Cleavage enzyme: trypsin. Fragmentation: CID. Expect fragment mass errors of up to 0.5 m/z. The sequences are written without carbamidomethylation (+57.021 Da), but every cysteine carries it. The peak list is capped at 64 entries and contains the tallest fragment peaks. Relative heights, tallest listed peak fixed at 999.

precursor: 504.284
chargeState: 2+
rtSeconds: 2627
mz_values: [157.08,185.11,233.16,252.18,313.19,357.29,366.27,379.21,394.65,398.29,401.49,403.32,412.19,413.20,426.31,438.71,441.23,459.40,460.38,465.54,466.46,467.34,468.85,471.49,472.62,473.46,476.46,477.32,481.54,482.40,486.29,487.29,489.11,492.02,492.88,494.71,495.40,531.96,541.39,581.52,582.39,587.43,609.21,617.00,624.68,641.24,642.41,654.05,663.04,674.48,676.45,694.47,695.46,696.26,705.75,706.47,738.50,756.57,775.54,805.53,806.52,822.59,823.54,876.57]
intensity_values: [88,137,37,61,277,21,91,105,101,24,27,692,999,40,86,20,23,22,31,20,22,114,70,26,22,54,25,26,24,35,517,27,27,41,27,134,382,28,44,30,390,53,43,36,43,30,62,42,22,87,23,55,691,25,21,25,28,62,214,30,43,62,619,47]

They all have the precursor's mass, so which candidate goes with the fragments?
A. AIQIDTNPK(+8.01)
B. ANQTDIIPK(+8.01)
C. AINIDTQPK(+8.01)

Answer: A

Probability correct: 0.99
Explained peaks: 157.08 a2, 185.11 b2, 252.18 y2, 313.19 b3, 366.27 y3, 398.29 a4, 403.32 y7-18^2, 412.19 y7^2, 426.31 b4, 467.34 y4, 468.85 y8^2, 495.40 p-18^2, 541.39 b5, 582.39 y5, 642.41 b6, 695.46 y6, 738.50 b7-18, 756.57 b7, 805.53 y7-18, 806.52 y7-17, 823.54 y7